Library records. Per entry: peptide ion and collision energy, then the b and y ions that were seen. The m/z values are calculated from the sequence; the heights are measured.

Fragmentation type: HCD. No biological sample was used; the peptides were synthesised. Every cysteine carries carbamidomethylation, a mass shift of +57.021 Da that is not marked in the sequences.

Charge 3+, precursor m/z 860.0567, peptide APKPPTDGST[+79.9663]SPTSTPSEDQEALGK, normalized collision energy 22
Mz 204.134 | relInt 6 | ann y2; Mz 297.192 | relInt 3 | ann b3; Mz 317.218 | relInt 2 | ann y3; Mz 388.255 | relInt 2 | ann y4; Mz 537.259 | relInt 51 | ann y10²⁺; Mz 560.240 | relInt 2 | ann b11²⁺; Mz 587.783 | relInt 9 | ann y11²⁺; Mz 631.299 | relInt 3 | ann y12²⁺;
Mz 659.290 | relInt 10 | ann b13²⁺; Mz 702.806 | relInt 7 | ann b14²⁺; Mz 730.349 | relInt 34 | ann y14²⁺; Mz 753.330 | relInt 32 | ann b15²⁺; Mz 760.384 | relInt 3 | ann y7; Mz 773.865 | relInt 6 | ann y15²⁺; Mz 801.856 | relInt 2 | ann b16²⁺; Mz 845.372 | relInt 3 | ann b17²⁺;
Mz 889.426 | relInt 3 | ann y8; Mz 967.407 | relInt 2 | ann b19²⁺; Mz 976.458 | relInt 5 | ann y9; Mz 1032.440 | relInt 2 | ann b10; Mz 1073.511 | relInt 100 | ann y10; Mz 1119.472 | relInt 11 | ann b11; Mz 1131.476 | relInt 3 | ann b22²⁺; Mz 1141.489 | relInt 4 | ann y22²⁺;
Mz 1174.559 | relInt 12 | ann y11; Mz 1188.018 | relInt 6 | ann b23²⁺; Mz 1261.591 | relInt 7 | ann y12; Mz 1317.572 | relInt 2 | ann b13; Mz 1459.691 | relInt 4 | ann y14; Mz 1505.652 | relInt 4 | ann b15

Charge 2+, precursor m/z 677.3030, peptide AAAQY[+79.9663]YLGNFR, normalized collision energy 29
Mz 143.081 | relInt 27 | ann b2; Mz 175.119 | relInt 8 | ann y1; Mz 214.119 | relInt 12 | ann b3; Mz 322.187 | relInt 13 | ann y2; Mz 342.177 | relInt 7 | ann b4; Mz 436.230 | relInt 13 | ann y3; Mz 493.252 | relInt 88 | ann y4; Mz 570.747 | relInt 35 | ann y8²⁺;
Mz 585.207 | relInt 10 | ann b5; Mz 606.266 | relInt 27 | ann y9²⁺; Mz 606.336 | relInt 30 | ann y5; Mz 641.784 | relInt 3 | ann y10²⁺; Mz 748.270 | relInt 5 | ann b6; Mz 769.399 | relInt 66 | ann y6; Mz 861.354 | relInt 3 | ann b7; Mz 1012.429 | relInt 100 | ann y7;
Mz 1140.487 | relInt 10 | ann y8; Mz 1211.525 | relInt 15 | ann y9

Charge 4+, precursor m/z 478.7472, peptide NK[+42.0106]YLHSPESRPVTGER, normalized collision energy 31
Mz 175.119 | relInt 10 | ann y1; Mz 285.156 | relInt 17 | ann b2; Mz 329.680 | relInt 2 | ann y6²⁺; Mz 349.685 | relInt 7 | ann b5²⁺; Mz 361.183 | relInt 2 | ann y3; Mz 376.532 | relInt 18 | ann y10³⁺; Mz 393.201 | relInt 2 | ann b6²⁺; Mz 405.542 | relInt 3 | ann y11³⁺;
Mz 448.219 | relInt 6 | ann b3; Mz 451.246 | relInt 64 | ann y8²⁺; Mz 462.231 | relInt 5 | ann y4; Mz 488.923 | relInt 13 | ann y13³⁺; Mz 515.767 | relInt 17 | ann y9²⁺; Mz 543.278 | relInt 20 | ann y14³⁺; Mz 561.299 | relInt 3 | ann y5; Mz 564.294 | relInt 100 | ann y10²⁺;
Mz 599.980 | relInt 20 | ann y15³⁺; Mz 607.810 | relInt 81 | ann y11²⁺; Mz 658.352 | relInt 13 | ann y6; Mz 676.341 | relInt 42 | ann y12²⁺; Mz 698.362 | relInt 2 | ann b5; Mz 732.881 | relInt 11 | ann y13²⁺; Mz 814.413 | relInt 2 | ann y14²⁺

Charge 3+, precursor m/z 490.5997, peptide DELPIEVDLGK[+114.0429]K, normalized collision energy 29
Mz 147.113 | relInt 5 | ann y1; Mz 245.077 | relInt 100 | ann b2; Mz 280.182 | relInt 3 | ann y4²⁺; Mz 337.695 | relInt 1 | ann y5²⁺; Mz 358.161 | relInt 11 | ann b3; Mz 387.229 | relInt 1 | ann y6²⁺; Mz 389.251 | relInt 9 | ann y2; Mz 446.272 | relInt 32 | ann y3;
Mz 455.214 | relInt 9 | ann b4; Mz 508.293 | relInt 3 | ann y8²⁺; Mz 556.819 | relInt 73 | ann y9²⁺; Mz 559.356 | relInt 27 | ann y4; Mz 568.298 | relInt 5 | ann b5; Mz 613.361 | relInt 16 | ann y10²⁺; Mz 674.383 | relInt 38 | ann y5; Mz 697.340 | relInt 7 | ann b6;
Mz 773.452 | relInt 24 | ann y6; Mz 902.494 | relInt 48 | ann y7; Mz 1015.578 | relInt 14 | ann y8; Mz 1112.631 | relInt 2 | ann y9

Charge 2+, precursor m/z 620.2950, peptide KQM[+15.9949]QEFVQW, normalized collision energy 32
Mz 205.097 | relInt 81 | ann y1; Mz 257.161 | relInt 7 | ann b2; Mz 331.152 | relInt 20 | ann b5²⁺; Mz 333.156 | relInt 28 | ann y2; Mz 404.196 | relInt 6 | ann b3; Mz 404.687 | relInt 5 | ann b6²⁺; Mz 532.255 | relInt 13 | ann b4; Mz 661.297 | relInt 73 | ann b5;
Mz 808.366 | relInt 100 | ann b6; Mz 907.434 | relInt 66 | ann b7; Mz 1035.493 | relInt 33 | ann b8

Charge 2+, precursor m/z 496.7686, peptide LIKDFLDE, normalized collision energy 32
Mz 148.060 | relInt 86 | ann y1; Mz 227.175 | relInt 21 | ann b2; Mz 263.087 | relInt 73 | ann y2; Mz 355.270 | relInt 4 | ann b3; Mz 423.242 | relInt 3 | ann b7²⁺; Mz 470.297 | relInt 17 | ann b4; Mz 523.240 | relInt 4 | ann y4; Mz 617.366 | relInt 36 | ann b5;
Mz 638.267 | relInt 3 | ann y5; Mz 730.450 | relInt 14 | ann b6; Mz 766.362 | relInt 100 | ann y6; Mz 845.477 | relInt 13 | ann b7; Mz 879.446 | relInt 26 | ann y7

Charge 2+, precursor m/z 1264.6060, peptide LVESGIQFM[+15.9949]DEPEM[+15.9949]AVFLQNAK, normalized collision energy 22
Mz 218.150 | relInt 10 | ann y2; Mz 332.193 | relInt 54 | ann y3; Mz 460.251 | relInt 57 | ann y4; Mz 486.256 | relInt 7 | ann b5; Mz 573.336 | relInt 57 | ann y5; Mz 599.340 | relInt 44 | ann b6; Mz 720.404 | relInt 100 | ann y6; Mz 727.398 | relInt 44 | ann b7;
Mz 819.472 | relInt 14 | ann y7; Mz 874.467 | relInt 33 | ann b8; Mz 890.509 | relInt 12 | ann y8; Mz 965.440 | relInt 6 | ann y16²⁺; Mz 1021.502 | relInt 19 | ann b9; Mz 1050.492 | relInt 6 | ann y18²⁺; Mz 1094.008 | relInt 8 | ann y19²⁺; Mz 1136.529 | relInt 17 | ann b10;
Mz 1158.530 | relInt 7 | ann y20²⁺; Mz 1166.587 | relInt 4 | ann y10; Mz 1263.640 | relInt 81 | ann y11; Mz 1392.683 | relInt 12 | ann y12; Mz 1491.667 | relInt 6 | ann b13; Mz 1507.710 | relInt 19 | ann y13; Mz 1654.745 | relInt 10 | ann y14; Mz 1801.813 | relInt 10 | ann y15;
Mz 1808.808 | relInt 12 | ann b16; Mz 1929.872 | relInt 7 | ann y16